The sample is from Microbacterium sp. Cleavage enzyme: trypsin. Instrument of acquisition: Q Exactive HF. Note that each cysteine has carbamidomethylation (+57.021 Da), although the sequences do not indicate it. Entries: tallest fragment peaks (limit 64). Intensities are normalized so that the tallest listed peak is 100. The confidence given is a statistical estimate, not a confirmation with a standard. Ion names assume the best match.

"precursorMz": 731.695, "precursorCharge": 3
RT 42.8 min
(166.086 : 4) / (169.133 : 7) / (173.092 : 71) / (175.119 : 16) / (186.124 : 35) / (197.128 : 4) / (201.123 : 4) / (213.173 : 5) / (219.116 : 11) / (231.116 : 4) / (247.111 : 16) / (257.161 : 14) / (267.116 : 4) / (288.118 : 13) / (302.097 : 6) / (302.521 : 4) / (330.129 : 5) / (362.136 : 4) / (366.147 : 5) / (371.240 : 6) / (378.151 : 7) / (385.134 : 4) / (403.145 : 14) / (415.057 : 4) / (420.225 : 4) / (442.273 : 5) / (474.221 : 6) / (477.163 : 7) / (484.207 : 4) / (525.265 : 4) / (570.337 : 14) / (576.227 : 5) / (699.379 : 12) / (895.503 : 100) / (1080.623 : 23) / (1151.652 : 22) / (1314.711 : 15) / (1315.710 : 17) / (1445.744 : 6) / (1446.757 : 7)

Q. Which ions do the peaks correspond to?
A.
169.13 → PV-CO internal
173.09 → b2
175.12 → y1
186.12 → y3^2
197.13 → PV internal
219.12 → VM(+15.99)-CO internal
231.12 → VM internal
247.11 → VM(+15.99) internal
257.16 → y2-NH3
288.12 → b3
302.10 → ADD internal
330.13 → DDV internal
362.14 → DVM(+15.99) internal
366.15 → MYA internal
371.24 → y3
378.15 → M(+15.99)VM internal
385.13 → b4-H2O
403.15 → b4
420.23 → YAGK internal
442.27 → y4
477.16 → DDVM(+15.99) internal
484.21 → b5-H2O
525.27 → PVEQA internal
570.34 → y5
699.38 → y6
895.50 → y8
1080.62 → y10
1151.65 → y11
1314.71 → y12
1315.71 → y12 iso1
1445.74 → y13
1446.76 → y13 iso1

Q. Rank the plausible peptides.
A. TADDVM(+15.99)VMYAGKPVEQAPVR
P(correct): 0.90
Other candidates: TADDVMVM(+15.99)YAGKPVEQAPVR (0.10)